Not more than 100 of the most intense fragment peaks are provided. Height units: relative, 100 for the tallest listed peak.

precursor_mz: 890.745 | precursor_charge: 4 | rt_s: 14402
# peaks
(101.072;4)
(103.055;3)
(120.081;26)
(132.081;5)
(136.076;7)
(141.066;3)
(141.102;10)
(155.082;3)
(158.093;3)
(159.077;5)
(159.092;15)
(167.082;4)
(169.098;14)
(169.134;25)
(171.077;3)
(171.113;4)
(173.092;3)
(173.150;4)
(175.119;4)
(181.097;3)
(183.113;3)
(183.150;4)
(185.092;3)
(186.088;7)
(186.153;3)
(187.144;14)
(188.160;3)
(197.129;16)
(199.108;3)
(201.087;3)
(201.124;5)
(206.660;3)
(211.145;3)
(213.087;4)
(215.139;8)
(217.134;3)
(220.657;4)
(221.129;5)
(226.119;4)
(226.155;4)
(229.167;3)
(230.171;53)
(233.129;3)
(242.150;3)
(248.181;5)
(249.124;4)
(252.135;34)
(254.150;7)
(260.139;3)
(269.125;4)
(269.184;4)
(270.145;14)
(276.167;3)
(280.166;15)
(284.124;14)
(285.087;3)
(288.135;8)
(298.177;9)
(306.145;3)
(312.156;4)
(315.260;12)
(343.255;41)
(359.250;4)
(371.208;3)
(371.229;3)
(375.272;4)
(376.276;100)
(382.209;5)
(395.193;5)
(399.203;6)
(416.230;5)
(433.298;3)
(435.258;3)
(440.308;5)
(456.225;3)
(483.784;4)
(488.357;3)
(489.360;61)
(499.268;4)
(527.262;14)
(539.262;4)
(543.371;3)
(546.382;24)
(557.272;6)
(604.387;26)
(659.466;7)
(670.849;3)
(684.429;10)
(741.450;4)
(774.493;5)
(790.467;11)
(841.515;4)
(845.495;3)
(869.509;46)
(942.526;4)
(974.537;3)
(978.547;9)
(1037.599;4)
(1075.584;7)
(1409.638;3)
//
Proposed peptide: (+229.16)-LPPFGQPATFGTIGAGTITDPVTLSTWDLK(+229.16)
Confidence: 0.90
Modified residues: a TMT 6/10/11-plex tag on the N-terminus and a TMT 6/10/11-plex tag on K30
Formula: C160[13C]8H261N35[15N]2O47
Calculated mass: 3558.9380 Da
From protein: Rieske domain-containing protein (EMIHUDRAFT_432789, R1BIT6)
Position in protein: 88-117
Protein's organism: Emiliania huxleyi
Stretches of unproven order: P3-F4, P7-A8, T9-L24, S25-T26
What each peak is:
mz,ion
376.28,y1
489.36,y2
230.17,cleaved tag
869.51,b6
343.26,b1
252.14,internal-PAT-18
120.08,F immonium
604.39,y3
169.13,internal-PV-28
197.13,internal-PV
159.09,W immonium
280.17,internal-PVT-18
187.14,internal-TI-28
527.26,internal-PPFGQ
270.15,internal-PAT
169.10,internal-PA
315.26,a1
790.47,y4
141.10,internal-PA-28
684.43,b4
978.55,y6
298.18,internal-PVT
288.14,internal-TW
215.14,internal-TI
186.09,internal-GQ
399.20,internal-PPFG
221.13,internal-TF-28
201.12,internal-VT
440.31,b2
159.08,internal-GT
741.45,b5
312.16,internal-DPV
249.12,internal-TF
226.12,internal-QP
171.11,internal-IG
1037.60,b8
359.25,y1-17
101.07,Q immonium
841.52,a6
213.09,internal-DP
242.15,internal-IGA
155.08,internal-AT-18
185.09,internal-DP-28
183.11,internal-VT-18
173.09,internal-AT
158.09,internal-GQ-28
306.15,internal-TFG
141.07,internal-GT-18
260.14,internal-TW-28

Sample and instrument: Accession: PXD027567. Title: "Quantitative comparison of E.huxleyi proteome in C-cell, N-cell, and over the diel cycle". In terms of species, the sample is from Emiliania huxleyi. Protein cleavage by trypsin. MS2 spectra: HCD, acquired on Q Exactive HF.